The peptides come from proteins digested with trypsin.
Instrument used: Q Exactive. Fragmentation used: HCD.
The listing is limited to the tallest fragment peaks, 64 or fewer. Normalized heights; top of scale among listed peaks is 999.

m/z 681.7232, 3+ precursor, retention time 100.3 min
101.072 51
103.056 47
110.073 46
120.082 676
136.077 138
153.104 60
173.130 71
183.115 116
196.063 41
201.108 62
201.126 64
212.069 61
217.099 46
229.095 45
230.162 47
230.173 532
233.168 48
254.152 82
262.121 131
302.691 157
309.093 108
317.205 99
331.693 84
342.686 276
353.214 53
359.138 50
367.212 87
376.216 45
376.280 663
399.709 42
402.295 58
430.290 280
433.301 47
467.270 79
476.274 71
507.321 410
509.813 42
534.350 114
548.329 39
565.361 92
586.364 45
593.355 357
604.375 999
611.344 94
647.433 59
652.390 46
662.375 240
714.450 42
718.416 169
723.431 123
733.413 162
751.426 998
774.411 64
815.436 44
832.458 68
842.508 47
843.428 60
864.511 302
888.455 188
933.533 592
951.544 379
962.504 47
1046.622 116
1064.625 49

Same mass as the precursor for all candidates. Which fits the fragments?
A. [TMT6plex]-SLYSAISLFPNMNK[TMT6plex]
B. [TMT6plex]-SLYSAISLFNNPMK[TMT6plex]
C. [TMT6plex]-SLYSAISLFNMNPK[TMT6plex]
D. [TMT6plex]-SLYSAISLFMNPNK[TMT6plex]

Answer: B
Looking at matched b and y ions, we get 9 for A, 13 for B, 10 for C and 9 for D.

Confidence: near certain
Peak annotations: 120.082 is imm. F, 136.077 is imm. Y, 173.130 is int. IS-CO, 183.115 is int. IS-H2O, 201.126 is int. IS, 229.095 is int. NN, 230.173 is intact tag, 262.121 is int. FN, 302.691 is y3++, 317.205 is b1, 376.280 is y1, 402.295 is a2, 430.290 is b2, 507.321 is y2, 565.361 is a3, 586.364 is y3-H2O, 593.355 is b3, 604.375 is y3, 662.375 is b4-H2O, 718.416 is y4, 723.431 is a5, 733.413 is b5-H2O, 751.426 is b5, 815.436 is y5-NH3, 832.458 is y5, 864.511 is b6, 933.533 is b7-H2O, 951.544 is b7, 962.504 is y6-NH3, 1046.622 is b8-H2O, 1064.625 is b8